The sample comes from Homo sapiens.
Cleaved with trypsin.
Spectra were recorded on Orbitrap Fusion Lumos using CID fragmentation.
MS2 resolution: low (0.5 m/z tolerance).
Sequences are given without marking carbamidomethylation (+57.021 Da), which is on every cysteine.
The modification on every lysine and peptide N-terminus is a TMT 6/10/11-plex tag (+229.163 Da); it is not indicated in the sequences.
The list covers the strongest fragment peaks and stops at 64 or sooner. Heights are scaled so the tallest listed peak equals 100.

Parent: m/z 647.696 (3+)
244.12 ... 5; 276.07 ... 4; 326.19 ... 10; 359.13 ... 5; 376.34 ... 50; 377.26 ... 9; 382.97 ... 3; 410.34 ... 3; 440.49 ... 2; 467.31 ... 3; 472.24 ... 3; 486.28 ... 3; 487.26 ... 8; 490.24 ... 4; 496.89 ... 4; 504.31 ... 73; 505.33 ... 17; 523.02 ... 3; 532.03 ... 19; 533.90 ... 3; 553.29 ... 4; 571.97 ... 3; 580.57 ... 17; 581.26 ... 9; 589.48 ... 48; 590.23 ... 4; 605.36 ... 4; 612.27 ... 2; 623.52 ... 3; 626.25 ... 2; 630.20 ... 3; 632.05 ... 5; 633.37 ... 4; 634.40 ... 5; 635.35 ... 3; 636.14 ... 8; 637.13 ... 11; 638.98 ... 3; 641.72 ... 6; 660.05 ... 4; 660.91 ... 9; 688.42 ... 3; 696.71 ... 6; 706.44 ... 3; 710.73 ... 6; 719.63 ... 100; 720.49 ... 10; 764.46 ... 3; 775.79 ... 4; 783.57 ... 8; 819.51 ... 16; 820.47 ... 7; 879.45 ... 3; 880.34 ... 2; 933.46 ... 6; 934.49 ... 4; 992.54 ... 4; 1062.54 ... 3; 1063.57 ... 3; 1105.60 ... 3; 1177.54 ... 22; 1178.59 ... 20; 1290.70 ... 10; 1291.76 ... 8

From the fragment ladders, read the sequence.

For the precursor at m/z 647.696 in charge state 3+, the neutral mass is 1940.066 Da.

Here is the y series, read from the C-terminus and starting from water plus a proton (19.018):
y1 376.34: +357.32 = K(+229.16)
y2 504.31: +127.97 = Q
y4 764.46: +260.15 = perhaps E + M, or F + L/I, or L/I + M(+15.99), or P + Y (order unknown)
y5 879.45: +114.99 = D
Subtracting the last y ion from MH+: 1061.62 = an unresolved gap

b ladder (N-terminus first), start = proton (1.007):
b2 490.24: +489.23 = perhaps E + M, or F + L/I, or L/I + M(+15.99), or P + Y, after taking off the terminal +229.16 (order unknown)
b3 605.36: +115.12 = D
b4 706.44: +101.08 = T
b5 819.51: +113.07 = L/I
b6 933.46: +113.95 = N
b7 1062.54: +129.08 = E
b8 1177.54: +115.00 = D
b9 1290.70: +113.16 = L/I
Whole peptide (MH+, less water) minus the last b ion: 632.36 = an unresolved gap

Across the two ladders, b 1290.70 to the complement of y 504.31: 147.07 = F

Reading, N- to C-terminus: [gap 489.23]DTLNEDLFQK (unresolved stretches are given as masses). L = Leu or Ile.

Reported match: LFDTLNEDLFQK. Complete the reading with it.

(tmt)-LF weighs 489.315, for the gap of 489.23.
The peptide's calculated mass is 1940.066 Da.

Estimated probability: 99%
Ions assigned:
- 326.19: y(3)²⁺
- 376.34: y(1)
- 377.26: y(1) iso1
- 467.31: b(6)²⁺
- 472.24: b(2)-H2O
- 487.26: y(2)-NH3
- 490.24: b(2)
- 504.31: y(2)
- 505.33: y(2) iso1
- 532.03: b(7)²⁺
- 580.57: b(8)-H2O²⁺
- 589.48: b(8)²⁺
- 605.36: b(3)
- 633.37: y(3)-H2O
- 634.40: y(3)-NH3
- 637.13: b(9)-H2O²⁺
- 688.42: b(4)-H2O
- 706.44: b(4)
- 719.63: b(10)²⁺
- 764.46: y(4)
- 783.57: b(11)²⁺
- 819.51: b(5)
- 820.47: b(5) iso1
- 879.45: y(5)
- 880.34: y(5) iso1
- 933.46: b(6)
- 1062.54: b(7)
- 1105.60: y(7)-NH3
- 1177.54: b(8)
- 1178.59: b(8) iso1
- 1290.70: b(9)
- 1291.76: b(9) iso1